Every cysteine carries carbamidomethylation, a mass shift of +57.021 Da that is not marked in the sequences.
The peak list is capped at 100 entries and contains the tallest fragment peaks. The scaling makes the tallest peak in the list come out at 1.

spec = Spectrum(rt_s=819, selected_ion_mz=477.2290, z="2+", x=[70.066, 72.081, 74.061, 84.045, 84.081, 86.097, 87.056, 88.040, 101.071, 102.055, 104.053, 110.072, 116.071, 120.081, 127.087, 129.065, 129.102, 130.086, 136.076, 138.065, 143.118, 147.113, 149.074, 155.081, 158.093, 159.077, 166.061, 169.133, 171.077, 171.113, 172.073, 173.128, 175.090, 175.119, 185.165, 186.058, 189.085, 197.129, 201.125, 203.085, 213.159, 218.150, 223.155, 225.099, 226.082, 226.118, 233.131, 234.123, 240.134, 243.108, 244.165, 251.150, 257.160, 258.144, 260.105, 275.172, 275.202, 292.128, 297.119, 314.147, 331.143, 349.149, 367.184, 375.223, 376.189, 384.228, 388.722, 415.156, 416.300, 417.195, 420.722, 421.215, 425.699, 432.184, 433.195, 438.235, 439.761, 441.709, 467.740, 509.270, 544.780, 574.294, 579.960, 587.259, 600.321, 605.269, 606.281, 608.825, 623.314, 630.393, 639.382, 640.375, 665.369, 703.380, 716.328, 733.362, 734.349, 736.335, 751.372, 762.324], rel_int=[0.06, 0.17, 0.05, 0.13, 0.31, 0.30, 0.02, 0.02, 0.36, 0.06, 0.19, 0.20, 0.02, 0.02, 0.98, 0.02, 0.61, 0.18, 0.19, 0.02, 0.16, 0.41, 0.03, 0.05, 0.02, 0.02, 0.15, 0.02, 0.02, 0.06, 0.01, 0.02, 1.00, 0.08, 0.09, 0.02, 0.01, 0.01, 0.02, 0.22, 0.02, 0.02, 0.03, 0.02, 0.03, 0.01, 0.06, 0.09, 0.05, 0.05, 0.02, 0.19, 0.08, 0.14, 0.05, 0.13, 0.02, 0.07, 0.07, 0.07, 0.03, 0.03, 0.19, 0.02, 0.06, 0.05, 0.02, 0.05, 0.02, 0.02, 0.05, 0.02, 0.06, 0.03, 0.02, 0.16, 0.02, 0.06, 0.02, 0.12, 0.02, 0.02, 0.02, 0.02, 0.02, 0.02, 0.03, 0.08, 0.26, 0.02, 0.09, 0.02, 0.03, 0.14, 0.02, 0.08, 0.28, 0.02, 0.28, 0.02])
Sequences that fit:
1. AMQNAYQK	99%
Mods: none
Molecular formula: C40H64N12O13S
Calculated mass: 952.4437 Da
Error: -0.2 ppm
Cleavages seen: 7 of 7
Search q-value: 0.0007
Measured neutral mass: 952.443 Da
Labelled peaks: y1 at 147.113, y2 at 275.172, y3 at 438.235, y4 at 509.270, y5 at 623.314, y6 at 751.372, y6(2+) at 376.189, y7(2+) at 441.709, b2 at 203.085, b3 at 331.143, y1-H2O at 129.102, y1-NH3 at 130.086, y2-H2O at 257.160, y2-NH3 at 258.144, y5-NH3 at 606.281, y6-NH3 at 734.349, y7-NH3(2+) at 433.195, a2 at 175.090, int(QNA) at 314.147, int(NAY) at 349.149, imm. Q-NH3 at 84.045, imm. K-NH3 at 84.081, imm. N at 87.056, imm. Q at 101.071, imm. M at 104.053, imm. Y at 136.076

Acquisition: The proteins underwent trypsin digestion.